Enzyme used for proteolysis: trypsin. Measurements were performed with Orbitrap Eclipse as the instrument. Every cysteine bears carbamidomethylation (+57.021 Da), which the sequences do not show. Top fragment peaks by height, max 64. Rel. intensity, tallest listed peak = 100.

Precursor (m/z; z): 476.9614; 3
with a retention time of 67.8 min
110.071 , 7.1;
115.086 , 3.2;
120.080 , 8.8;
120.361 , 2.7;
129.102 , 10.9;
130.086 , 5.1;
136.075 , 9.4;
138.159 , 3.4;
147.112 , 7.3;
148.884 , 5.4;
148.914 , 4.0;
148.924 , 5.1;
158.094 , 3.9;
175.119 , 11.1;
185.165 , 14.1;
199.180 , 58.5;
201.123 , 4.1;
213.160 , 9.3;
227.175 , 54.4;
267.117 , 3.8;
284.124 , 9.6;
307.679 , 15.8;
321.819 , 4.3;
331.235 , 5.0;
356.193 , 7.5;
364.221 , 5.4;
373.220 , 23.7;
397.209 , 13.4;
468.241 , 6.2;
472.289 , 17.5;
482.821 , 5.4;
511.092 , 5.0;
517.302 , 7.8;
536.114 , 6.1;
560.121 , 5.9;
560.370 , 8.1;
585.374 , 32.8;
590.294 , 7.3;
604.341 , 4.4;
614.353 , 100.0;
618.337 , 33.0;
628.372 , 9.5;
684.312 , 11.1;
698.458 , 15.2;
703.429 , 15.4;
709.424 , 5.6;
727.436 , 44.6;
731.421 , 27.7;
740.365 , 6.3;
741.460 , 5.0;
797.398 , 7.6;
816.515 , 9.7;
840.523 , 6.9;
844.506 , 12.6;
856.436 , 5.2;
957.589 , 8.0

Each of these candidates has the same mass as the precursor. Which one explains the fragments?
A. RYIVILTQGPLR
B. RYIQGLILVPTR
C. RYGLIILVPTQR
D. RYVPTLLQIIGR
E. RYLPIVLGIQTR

Candidate B: RYIQGLILVPTR. Per candidate, the matched b and y ions number 1 for A, 9 for B, 1 for C, 1 for D and 2 for E.

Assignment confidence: secure
Peak labels: 136.075 -> imm(Y); 158.094 -> y1-NH3; 175.119 -> y1; 356.193 -> y3-NH3; 373.220 -> y3; 472.289 -> y4; 585.374 -> y5; 618.337 -> b5; 628.372 -> y11-NH3++; 698.458 -> y6; 703.429 -> a6; 731.421 -> b6; 816.515 -> a7; 844.506 -> b7; 957.589 -> b8